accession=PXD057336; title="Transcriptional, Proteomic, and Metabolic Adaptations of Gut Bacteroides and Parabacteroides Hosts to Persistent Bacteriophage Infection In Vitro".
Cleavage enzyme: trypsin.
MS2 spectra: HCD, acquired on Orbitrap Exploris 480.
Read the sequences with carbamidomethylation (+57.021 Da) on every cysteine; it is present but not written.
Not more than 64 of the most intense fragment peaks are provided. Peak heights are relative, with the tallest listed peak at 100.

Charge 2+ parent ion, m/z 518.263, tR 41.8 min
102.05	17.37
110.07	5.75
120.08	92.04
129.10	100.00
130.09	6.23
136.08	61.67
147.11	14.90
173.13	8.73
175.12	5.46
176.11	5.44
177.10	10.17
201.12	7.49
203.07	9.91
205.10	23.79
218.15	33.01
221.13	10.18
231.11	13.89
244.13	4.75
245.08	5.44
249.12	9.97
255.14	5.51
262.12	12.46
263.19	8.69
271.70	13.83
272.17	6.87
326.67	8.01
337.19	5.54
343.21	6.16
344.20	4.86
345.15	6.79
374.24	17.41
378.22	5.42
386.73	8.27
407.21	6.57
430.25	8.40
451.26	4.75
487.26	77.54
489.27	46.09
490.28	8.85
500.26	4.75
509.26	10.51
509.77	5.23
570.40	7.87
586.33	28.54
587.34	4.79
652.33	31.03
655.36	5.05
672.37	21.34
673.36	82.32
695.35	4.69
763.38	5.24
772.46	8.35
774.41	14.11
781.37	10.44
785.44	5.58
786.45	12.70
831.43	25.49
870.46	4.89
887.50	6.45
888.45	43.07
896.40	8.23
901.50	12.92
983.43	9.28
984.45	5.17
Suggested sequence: FGGTSVGSAPR [99%]
Formula: C44H70N14O15 | Calculated mass: 1034.5145 Da | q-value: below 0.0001 | Neutral mass: 1034.511 Da | Order not fixed by the main ion series: none
Explained peaks: 120.08 = immonium F; 175.12 = y1; 177.10 = a2; 205.10 = b2; 244.13 = y5(2+); 255.14 = y2-17; 262.12 = b3; 272.17 = y2; 337.19 = y7(2+); 343.21 = y3; 345.15 = b4-18; 407.21 = y9-18(2+); 430.25 = y4; 487.26 = y5; 509.26 = precursor-18(2+); 586.33 = y6; 673.36 = y7; 774.41 = y8; 831.43 = y9; 888.45 = y10